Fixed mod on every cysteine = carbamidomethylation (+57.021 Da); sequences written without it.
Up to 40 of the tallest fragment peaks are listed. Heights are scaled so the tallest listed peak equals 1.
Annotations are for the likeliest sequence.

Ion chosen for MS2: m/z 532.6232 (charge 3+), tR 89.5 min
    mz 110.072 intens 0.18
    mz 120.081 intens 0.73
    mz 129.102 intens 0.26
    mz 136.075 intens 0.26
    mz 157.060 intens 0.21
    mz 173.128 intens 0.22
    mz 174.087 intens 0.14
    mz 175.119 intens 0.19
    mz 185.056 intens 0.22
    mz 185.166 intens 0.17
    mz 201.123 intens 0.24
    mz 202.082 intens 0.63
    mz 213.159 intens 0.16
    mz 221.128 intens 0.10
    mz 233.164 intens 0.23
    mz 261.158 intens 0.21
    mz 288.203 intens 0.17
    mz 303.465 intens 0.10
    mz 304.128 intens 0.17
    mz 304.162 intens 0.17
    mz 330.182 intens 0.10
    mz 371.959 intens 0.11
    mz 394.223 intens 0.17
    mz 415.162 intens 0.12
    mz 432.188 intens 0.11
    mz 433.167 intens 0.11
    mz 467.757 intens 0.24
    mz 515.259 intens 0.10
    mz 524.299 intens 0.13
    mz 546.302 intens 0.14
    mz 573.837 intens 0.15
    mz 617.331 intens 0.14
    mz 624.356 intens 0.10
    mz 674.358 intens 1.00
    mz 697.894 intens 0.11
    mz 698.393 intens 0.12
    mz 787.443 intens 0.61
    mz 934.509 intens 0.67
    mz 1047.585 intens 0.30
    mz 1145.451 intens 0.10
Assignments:
m/z 120.081: imm F
m/z 173.128: TV-CO internal
m/z 174.087: a2
m/z 175.119: y1
m/z 185.056: b2-NH3
m/z 185.166: VI-CO internal
m/z 201.123: TV internal
m/z 202.082: b2
m/z 213.159: VI internal
m/z 233.164: IF-CO internal
m/z 261.158: IF internal
m/z 304.162: y2
m/z 394.223: y7(2+)
m/z 432.188: b4-H2O
m/z 433.167: b4-NH3
m/z 467.757: y8(2+)
m/z 524.299: y9(2+)
m/z 546.302: y4
m/z 573.837: y10(2+)
m/z 617.331: y5
m/z 624.356: y11(2+)
m/z 674.358: y6
m/z 697.894: y12(2+)
m/z 698.393: y12(2+) 13C
m/z 787.443: y7
m/z 934.509: y8
m/z 1047.585: y9
Interpretation: SNFTVIFLGANKER 99%
Mods: none | Chemical formula: C72H114N20O21 | Calculated monoisotopic mass: 1594.8467 Da | Bond coverage: 11 of 13 | Residues whose order the peaks leave open: S1-N2, N11-K12

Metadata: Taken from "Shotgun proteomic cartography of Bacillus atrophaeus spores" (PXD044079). The sample was taken from Bacillus atrophaeus ATCC 9372. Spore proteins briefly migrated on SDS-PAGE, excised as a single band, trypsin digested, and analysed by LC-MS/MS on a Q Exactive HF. Experimental condition: strain: ATCC 9372; material: spores; extract: SDS-PAGE single band, trypsin digest. Digested with trypsin. Source instrument: Q Exactive HF.